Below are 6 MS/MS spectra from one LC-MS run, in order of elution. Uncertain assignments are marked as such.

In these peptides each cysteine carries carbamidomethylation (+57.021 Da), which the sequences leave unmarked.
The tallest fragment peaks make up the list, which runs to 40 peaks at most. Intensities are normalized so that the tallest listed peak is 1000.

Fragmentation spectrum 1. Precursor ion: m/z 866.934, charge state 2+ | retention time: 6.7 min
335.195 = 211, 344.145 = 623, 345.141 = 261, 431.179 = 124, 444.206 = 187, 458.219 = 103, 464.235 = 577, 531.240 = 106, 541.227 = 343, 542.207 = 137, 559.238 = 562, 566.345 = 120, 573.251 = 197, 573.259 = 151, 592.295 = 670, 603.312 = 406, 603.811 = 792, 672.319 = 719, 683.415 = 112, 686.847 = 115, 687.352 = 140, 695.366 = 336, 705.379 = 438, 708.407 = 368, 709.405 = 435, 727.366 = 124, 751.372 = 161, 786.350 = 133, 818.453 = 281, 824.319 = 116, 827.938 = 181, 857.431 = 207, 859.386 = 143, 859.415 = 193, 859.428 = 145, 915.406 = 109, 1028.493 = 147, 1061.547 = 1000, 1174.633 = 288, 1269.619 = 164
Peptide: DVESQINQ[+0.9840]ILQETSK - tentative, 50% / DVESQIN[+0.9840]QILQETSK - tentative, 50%
The doubt is over which residue is modified.
Fragment annotation (first sequence):
y3	335.20
b3	344.15
internal ESQ	345.14
b4	431.18
internal VESQ	444.21
y4	464.24
a5	531.24
b5-18	541.23
b5-17	542.21
b5	559.24
y5	592.30
b6	672.32
y12-17^2	686.85
y12-17^2 M+1	687.35
y12^2	695.37
y6	705.38
y13-17^2	751.37
y7	818.45
b8	915.41
b9	1028.49
y9	1061.55
y10	1174.63
b11	1269.62

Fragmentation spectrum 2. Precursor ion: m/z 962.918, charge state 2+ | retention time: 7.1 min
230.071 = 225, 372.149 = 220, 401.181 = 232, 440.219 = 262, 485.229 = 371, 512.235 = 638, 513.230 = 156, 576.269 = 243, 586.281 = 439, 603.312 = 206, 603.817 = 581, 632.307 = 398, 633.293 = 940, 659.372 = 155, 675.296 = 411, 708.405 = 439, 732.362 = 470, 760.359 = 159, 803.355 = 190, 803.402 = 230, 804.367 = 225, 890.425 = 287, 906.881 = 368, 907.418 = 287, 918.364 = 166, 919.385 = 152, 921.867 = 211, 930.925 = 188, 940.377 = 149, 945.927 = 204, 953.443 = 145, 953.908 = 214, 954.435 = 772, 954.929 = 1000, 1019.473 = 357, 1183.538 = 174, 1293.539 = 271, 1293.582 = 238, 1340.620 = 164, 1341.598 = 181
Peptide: IW[+3.9949]DNVM[+15.9949]EVDGAYSYDK - doubtful, 35% / other - leaning, 65%
Fragment annotation:
b3-18	401.18
y4	512.24
b5	632.31
y5	675.30
y7	803.36
parent-18^2	953.91
y11	1293.54

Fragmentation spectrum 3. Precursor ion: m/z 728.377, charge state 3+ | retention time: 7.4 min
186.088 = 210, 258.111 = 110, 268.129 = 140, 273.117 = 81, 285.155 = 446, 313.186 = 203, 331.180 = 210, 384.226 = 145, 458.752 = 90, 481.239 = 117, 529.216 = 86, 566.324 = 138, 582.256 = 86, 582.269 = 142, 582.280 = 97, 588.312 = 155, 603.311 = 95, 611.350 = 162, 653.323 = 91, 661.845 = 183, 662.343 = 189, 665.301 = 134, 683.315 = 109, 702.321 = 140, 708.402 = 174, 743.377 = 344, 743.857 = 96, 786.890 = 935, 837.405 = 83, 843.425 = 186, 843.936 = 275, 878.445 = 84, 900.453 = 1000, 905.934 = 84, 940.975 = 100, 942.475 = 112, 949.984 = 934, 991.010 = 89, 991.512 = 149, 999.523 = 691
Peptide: GQVVNISYFSTATNSTR[+14.0157]PAR - doubtful, 30% / other - leaning, 70%
Fragment annotation:
b2	186.09
b3-17	268.13
b3	285.16
internal VVN	313.19
b4	384.23
y8^2	458.75
b5-17	481.24
y11^2	588.31
b6	611.35
y12-17^2	653.32
y12^2	661.85
y12^2 M+1	662.34
y13^2	743.38
y14^2	786.89
y15^2	843.43
y16^2	900.45
y17-18^2	940.98
y17^2	949.98
y18-17^2	991.01
y18-17^2 M+1	991.51
y18^2	999.52

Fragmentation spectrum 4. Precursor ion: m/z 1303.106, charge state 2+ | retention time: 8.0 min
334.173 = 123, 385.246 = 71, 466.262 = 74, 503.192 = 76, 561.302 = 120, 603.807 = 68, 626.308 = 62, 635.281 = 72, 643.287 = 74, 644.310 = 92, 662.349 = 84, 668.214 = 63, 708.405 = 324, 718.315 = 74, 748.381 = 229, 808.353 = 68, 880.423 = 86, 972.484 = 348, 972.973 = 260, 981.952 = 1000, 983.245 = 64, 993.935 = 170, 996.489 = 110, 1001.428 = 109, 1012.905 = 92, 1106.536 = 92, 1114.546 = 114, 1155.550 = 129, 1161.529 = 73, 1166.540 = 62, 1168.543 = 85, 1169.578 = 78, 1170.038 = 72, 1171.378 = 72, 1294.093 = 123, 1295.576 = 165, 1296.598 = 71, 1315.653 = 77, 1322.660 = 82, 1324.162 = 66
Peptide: IYGAGGDFVNEEGTQATFSSENALK - tentative, 60% / other - tentative, 40%
Fragment annotation:
b3	334.17
y7	748.38
b9	880.42
y9	996.49
parent-18^2	1294.09

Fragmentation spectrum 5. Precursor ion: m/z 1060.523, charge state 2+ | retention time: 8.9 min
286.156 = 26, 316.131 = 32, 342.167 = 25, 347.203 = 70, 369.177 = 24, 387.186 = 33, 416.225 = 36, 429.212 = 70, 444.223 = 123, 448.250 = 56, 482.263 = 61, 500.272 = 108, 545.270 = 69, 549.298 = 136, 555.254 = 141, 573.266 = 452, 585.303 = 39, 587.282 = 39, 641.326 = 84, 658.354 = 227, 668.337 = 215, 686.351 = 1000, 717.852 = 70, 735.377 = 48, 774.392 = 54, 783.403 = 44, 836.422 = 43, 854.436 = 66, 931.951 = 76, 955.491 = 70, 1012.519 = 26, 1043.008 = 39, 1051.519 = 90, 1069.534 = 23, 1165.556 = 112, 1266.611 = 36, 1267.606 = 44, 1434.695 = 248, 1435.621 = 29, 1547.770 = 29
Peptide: not identified

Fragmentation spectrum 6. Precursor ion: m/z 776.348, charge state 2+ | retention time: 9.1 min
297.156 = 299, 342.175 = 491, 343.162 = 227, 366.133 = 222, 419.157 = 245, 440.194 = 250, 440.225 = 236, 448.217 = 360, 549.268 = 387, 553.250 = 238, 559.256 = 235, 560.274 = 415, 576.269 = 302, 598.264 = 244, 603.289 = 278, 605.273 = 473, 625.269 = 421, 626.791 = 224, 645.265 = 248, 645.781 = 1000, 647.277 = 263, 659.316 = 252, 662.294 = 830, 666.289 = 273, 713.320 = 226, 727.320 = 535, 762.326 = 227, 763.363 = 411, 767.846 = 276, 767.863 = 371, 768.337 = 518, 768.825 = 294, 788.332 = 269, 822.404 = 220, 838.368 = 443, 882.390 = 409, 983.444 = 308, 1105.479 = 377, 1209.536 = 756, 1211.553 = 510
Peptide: AGVNPETDFATWDK via the M+1 peak - tentative, 40% / AGVN[+0.9840]PETDFATWDK - doubtful, 20% / other - tentative, 40%
Deamidation and a 13C precursor both add about 1 Da.
Fragment annotation (first sequence):
b4	342.18
y3	448.22
y4	549.27
y10^2	605.27
y11^2	662.29
y7	882.39
y8	983.44
y10	1209.54

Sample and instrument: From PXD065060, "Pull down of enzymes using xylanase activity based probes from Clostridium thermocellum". Sample species: Acetivibrio thermocellus DSM 2360. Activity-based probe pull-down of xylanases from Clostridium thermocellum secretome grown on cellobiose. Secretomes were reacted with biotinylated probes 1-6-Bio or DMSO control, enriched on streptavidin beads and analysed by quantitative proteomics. Conditions of this sample: strain: DSM 2360; material: secretome; medium: MTC medium with cellobiose. The proteins underwent trypsin digestion. The instrument used was timsTOF HT.